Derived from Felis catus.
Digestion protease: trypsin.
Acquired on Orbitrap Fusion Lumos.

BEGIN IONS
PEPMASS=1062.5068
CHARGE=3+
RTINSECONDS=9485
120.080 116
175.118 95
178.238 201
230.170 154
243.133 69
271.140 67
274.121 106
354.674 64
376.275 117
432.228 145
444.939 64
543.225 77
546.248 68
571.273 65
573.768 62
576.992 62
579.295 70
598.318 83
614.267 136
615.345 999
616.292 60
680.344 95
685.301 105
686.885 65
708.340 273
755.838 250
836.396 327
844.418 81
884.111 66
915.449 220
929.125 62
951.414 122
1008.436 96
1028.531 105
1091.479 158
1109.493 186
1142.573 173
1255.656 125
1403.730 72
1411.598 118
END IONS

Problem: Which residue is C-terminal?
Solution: Arginine, written R.

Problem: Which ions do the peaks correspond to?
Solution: 175.118 [y1], 615.345 [y5], 844.418 [y7], 915.449 [y8], 1028.531 [y9], 1142.573 [y10], 1255.656 [y11], 432.228 [b2], 579.295 [b3], 708.340 [b4], 836.396 [b5], 951.414 [b6], 1008.436 [b7], 1109.493 [b8], 1411.598 [b11], 598.318 [y5-NH3], 1091.479 [b8-H2O], 680.344 [a4], 243.133 [internal IE], 271.140 [internal GNV], 274.121 [internal C[Carbamidomethyl]L], 120.080 [imm. F], 230.170 [tag ion]

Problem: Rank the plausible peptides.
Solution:
  [TMT6plex]-SDFEQN[Deamidated]GTMGNVC[Carbamidomethyl]LFLNLANDPTIER (0.99)

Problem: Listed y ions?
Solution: y1, y5, y7, y8, y9, y10 and y11.

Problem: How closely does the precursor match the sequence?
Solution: Calculation gives m/z 1062.5075, hence an error of -0.7 ppm.

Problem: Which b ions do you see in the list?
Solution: b2, b3, b4, b5, b6, b7, b8 and b11.